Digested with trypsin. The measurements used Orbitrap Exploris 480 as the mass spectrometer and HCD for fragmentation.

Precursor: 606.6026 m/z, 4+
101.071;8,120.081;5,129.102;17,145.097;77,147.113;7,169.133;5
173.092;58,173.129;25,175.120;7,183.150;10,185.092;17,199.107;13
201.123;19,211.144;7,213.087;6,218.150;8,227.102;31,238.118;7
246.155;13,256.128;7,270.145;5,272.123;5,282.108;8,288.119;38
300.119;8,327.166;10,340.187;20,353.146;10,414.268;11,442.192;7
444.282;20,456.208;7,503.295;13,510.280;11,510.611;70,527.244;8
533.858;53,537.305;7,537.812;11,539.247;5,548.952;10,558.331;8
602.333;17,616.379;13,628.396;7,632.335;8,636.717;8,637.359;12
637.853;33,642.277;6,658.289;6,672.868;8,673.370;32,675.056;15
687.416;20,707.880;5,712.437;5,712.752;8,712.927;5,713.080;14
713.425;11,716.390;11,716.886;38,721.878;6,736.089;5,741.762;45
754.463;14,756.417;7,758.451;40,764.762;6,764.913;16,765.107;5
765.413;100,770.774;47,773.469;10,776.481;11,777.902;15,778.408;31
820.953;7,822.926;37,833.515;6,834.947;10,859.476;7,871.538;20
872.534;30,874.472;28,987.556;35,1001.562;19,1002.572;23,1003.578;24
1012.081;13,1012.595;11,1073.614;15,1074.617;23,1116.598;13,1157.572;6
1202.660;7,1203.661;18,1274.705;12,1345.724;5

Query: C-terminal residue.
Lysine, written K.

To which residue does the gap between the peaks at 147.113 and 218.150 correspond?
Here the gap is 71.037, a match for alanine (A) with its residue mass of 71.037.

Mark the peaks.
147.113 y1
218.150 y2
414.268 y4
533.858 y10 2+
712.437 y13 2+
776.481 y14 2+
636.717 y17 3+
1012.081 y18 2+
675.056 y18 3+
712.752 y19 3+
741.762 y20 3+
770.774 y21 3+
201.123 b2
736.089 b20 3+
129.102 y1-H2O
270.145 b3-H2O
173.129 a2
101.071 Imm-Q
713.080 y19 3+ 13C

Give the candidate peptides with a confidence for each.
LSSIDDQIKEIDARLAKIPVAK
Confidence in the match: firm
Other candidates: -
Probable second peptide in the scan: TADPSAAEAMIAAIKEAR/3 at m/z 605.98, with b2 173.092, y1 175.120, y2 246.155, b3 288.119, y4 503.295, y5 616.379, y6 687.416, y7 758.451, y8 871.538, y9 1002.572, y10 1073.614, y11 1202.660